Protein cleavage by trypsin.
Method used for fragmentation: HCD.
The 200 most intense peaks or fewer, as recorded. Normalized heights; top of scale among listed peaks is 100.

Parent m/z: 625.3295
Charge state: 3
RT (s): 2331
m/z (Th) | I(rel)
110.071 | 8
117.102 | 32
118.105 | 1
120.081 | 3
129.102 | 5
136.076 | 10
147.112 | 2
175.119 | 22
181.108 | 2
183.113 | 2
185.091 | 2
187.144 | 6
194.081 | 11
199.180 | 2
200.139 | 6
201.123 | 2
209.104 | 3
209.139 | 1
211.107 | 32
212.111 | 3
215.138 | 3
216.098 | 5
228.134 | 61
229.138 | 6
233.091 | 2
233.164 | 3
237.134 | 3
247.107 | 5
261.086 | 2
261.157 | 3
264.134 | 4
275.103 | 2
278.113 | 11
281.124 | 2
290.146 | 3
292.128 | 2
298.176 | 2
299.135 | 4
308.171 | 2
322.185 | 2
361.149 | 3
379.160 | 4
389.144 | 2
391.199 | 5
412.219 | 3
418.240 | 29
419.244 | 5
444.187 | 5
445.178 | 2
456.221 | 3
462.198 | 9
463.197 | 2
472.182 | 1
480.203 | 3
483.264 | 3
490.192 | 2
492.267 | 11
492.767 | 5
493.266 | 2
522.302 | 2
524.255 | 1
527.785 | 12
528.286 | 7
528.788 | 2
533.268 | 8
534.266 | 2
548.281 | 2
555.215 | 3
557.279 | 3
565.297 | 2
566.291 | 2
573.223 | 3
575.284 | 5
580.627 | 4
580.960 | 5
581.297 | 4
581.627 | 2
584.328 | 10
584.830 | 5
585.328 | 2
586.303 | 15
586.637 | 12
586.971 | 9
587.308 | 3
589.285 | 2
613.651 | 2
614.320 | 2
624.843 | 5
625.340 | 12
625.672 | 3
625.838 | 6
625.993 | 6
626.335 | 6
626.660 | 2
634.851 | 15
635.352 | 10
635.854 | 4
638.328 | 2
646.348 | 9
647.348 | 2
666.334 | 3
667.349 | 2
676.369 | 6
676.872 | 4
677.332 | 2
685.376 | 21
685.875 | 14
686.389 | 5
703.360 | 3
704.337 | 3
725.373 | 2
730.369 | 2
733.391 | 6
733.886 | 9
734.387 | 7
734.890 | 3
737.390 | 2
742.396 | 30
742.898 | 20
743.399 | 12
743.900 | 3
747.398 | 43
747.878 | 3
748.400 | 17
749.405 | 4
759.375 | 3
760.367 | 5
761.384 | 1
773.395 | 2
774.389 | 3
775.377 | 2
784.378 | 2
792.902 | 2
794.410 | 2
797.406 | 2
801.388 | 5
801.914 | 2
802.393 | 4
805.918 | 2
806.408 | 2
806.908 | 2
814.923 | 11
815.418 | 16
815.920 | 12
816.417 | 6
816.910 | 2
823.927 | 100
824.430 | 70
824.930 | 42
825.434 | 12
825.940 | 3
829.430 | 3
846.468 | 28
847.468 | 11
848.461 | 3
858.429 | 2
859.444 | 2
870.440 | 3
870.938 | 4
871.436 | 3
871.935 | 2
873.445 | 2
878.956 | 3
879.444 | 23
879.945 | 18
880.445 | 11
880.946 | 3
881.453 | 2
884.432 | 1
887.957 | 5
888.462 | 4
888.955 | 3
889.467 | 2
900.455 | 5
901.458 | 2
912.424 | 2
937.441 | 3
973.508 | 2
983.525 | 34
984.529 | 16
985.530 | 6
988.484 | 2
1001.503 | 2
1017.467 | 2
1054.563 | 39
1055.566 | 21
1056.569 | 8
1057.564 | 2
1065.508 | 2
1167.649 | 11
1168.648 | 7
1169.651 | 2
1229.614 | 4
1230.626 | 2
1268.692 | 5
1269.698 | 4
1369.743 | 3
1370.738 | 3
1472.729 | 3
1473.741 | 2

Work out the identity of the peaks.
y1 +R = 175.12; y2 +D = 290.15; y3 +K = 418.24; y4 +D = 533.27; y5 +L = 646.35; y6 +T = 747.40; y7 +V = 846.47; y8 +H = 983.53; y8^2 = 492.27; y9 +A = 1054.56; y9^2 = 527.79; y10 +I = 1167.65; y10^2 = 584.33; y11 +T = 1268.69; y11^2 = 634.85; y12 +T = 1369.74; y12^2 = 685.38; y13^2 +N = 742.40; y14^2 +Y = 823.93; y15^2 +Q = 887.96; b2 +VQ = 228.13; b3 +Y = 391.20; y6-NH3 = 730.37; y8-H2O^2 = 483.26; y12-H2O^2 = 676.37; y13-H2O^2 = 733.39; y13-NH3^2 = 733.89; y14-H2O^2 = 814.92; y14-NH3^2 = 815.42; y15-H2O^2 = 878.96; y15-NH3^2 = 879.44; b2-NH3 = 211.11; b8-H2O = 873.45; a2 = 200.14; int. AH-CO = 181.11; int. VT-H2O = 183.11; int. TI-CO = 187.14; int. VT = 201.12; int. AH = 209.10; int. HV-CO = 209.14; int. TI = 215.14; int. NT = 216.10; int. HV = 237.13; int. QY-CO = 264.13; int. YN = 278.11; int. QY = 292.13; int. AHV = 308.17; int. IAH = 322.19; int. YNT-H2O = 361.15; int. YNT = 379.16; immonium H = 110.07; immonium Y = 136.08; b2-NH3+i = 212.11; b2+i = 229.14; y3+i = 419.24; y8^2+i = 492.77; y8^2+2i = 493.27; y9^2+i = 528.29; y9^2+2i = 528.79; y4+i = 534.27; y10^2+i = 584.83; y10^2+2i = 585.33; y11^2+i = 635.35; y11^2+2i = 635.85; y5+i = 647.35; y12-H2O^2+i = 676.87; y12^2+i = 685.88; y13-NH3^2+i = 734.39; y13-NH3^2+2i = 734.89; y13^2+i = 742.90; y13^2+2i = 743.40; y13^2+3i = 743.90; y6+i = 748.40; y6+2i = 749.41; y14-NH3^2+i = 815.92; y14-NH3^2+2i = 816.42; y14^2+i = 824.43; y14^2+2i = 824.93; y14^2+3i = 825.43; y7+i = 847.47; y15-NH3^2+i = 879.95; y15-NH3^2+2i = 880.45; y15-NH3^2+3i = 880.95; y15^2+i = 888.46; y8+i = 984.53; y8+2i = 985.53; y9+i = 1055.57; y9+2i = 1056.57; y9+3i = 1057.56; y10+i = 1168.65; y10+2i = 1169.65; y11+i = 1269.70; y12+i = 1370.74

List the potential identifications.
VQYNTTIAHVTLDKDR (99%)

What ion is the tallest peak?
The annotation at m/z 823.927 is y14^2, which stands for the last 14 residues (YNTTIAHVTLDKDR), charge 2+.

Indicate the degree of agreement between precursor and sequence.
Using the theoretical m/z of 625.3304, one obtains an error of -1.4 ppm.